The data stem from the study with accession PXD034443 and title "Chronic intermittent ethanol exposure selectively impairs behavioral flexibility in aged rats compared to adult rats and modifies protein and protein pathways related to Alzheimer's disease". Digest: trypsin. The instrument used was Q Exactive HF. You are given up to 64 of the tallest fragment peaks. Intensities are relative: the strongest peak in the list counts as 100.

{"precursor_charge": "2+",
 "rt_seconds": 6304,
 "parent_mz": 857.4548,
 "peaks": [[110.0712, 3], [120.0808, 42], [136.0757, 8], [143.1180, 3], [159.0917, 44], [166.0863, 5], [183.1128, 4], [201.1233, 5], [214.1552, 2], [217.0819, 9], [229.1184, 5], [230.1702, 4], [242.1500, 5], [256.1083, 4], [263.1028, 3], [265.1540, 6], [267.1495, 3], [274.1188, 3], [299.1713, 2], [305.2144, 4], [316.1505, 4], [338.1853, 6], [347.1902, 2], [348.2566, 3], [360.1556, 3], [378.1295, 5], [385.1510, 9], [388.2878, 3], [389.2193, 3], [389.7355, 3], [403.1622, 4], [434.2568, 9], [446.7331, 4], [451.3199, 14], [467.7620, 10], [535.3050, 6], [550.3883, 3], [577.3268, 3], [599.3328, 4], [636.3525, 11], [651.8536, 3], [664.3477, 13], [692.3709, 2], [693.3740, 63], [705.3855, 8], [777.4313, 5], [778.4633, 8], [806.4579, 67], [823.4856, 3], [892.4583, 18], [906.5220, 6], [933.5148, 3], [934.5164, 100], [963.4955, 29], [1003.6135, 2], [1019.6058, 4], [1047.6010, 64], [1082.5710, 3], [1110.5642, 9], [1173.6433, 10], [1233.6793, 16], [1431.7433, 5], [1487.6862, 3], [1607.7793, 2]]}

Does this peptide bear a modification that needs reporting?
Yes: a TMTpro tag on the N-terminus.

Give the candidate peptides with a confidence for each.
  [+304.2071]-ETTGIQIWSEVF: 99%

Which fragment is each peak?
- immonium F, 120.08
- immonium W, 159.09
- y(1), 166.09
- int(EV-CO), 201.12
- int(IQ-CO), 214.16
- int(SE), 217.08
- int(EV), 229.12
- int(IQ), 242.15
- int(WS-H2O), 256.11
- y(2), 265.15
- int(WS), 274.12
- int(GIQ), 299.17
- whole tag, 305.21
- int(SEV), 316.15
- int(WSE-H2O), 385.15
- int(WSE), 403.16
- b(1), 434.26
- b(2), 535.31
- b(3), 636.35
- b(4), 693.37
- a(5), 778.46
- b(5), 806.46
- a(6), 906.52
- b(6), 934.52
- a(7), 1019.61
- b(7), 1047.60
- b(8), 1233.68
- b(10)-H2O, 1431.74

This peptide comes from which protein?
Atlastin-1 (Atl1, Q6PST4), residues 119 to 130; number of other genes with the same peptide: 3.